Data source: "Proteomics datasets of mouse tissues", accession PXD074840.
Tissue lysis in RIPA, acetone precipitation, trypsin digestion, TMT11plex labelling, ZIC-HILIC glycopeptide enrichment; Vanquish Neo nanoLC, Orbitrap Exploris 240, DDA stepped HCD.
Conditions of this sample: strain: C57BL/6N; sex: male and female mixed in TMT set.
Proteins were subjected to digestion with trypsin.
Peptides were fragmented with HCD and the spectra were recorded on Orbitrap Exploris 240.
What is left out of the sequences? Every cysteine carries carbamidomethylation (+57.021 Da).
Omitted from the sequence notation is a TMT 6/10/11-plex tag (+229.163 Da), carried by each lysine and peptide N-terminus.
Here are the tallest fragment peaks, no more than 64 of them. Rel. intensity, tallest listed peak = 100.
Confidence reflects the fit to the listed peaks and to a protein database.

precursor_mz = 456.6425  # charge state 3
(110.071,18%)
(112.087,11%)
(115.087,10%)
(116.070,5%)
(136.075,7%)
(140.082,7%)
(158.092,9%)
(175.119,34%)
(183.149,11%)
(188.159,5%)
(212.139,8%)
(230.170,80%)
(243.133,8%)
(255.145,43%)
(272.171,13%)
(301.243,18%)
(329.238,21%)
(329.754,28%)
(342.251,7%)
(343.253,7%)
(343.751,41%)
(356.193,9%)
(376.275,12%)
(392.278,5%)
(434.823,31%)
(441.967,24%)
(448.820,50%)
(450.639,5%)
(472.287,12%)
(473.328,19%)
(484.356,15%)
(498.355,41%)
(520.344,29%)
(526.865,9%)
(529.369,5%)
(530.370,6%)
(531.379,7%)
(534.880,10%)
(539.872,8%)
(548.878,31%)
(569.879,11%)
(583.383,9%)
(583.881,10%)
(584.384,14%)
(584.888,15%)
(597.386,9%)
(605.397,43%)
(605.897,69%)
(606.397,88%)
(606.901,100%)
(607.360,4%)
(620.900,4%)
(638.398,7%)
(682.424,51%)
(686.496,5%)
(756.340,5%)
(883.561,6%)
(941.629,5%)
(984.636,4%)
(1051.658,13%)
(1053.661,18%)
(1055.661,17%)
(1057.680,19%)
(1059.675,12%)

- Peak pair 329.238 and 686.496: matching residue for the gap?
  Taking the difference yields 357.258, in agreement with lysine (K) with a TMT 6/10/11-plex tag, residue mass 357.258.

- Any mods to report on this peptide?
  Modifications to report: none.

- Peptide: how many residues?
  It contains 8 residues.

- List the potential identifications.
  VKPIVTPR [very high, 99%]

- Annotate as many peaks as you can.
  y(1) +R at 175.119; y(2) +P at 272.171; y(4) +VT at 472.287; y(6) +PI at 682.424; y(7) 2+ +K at 520.344; b(1) +V at 329.238; b(2) +K at 686.496; b(2) 2+ at 343.751; b(3) 2+ +P at 392.278; b(4) 2+ +I at 448.820; b(5) 2+ +V at 498.355; b(6) 2+ +T at 548.878; y(1)-NH3 at 158.092; y(2)-NH3 at 255.145; y(3)-NH3 at 356.193; b(6)-H2O 2+ at 539.872; a(1) at 301.243; precursor-H2O 3+ at 450.639; imm R-NH3 at 112.087; whole tag at 230.170

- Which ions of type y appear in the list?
  y1, y2, y4, y6 and y7.

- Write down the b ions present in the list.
  b1, b2, b3, b4, b5 and b6.

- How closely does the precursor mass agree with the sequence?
  Calc. m/z 456.6428, error -0.7 ppm.

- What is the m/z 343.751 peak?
  That's b(2) 2+ at m/z 343.751, in other words the first 2 residues (VK), charge 2+.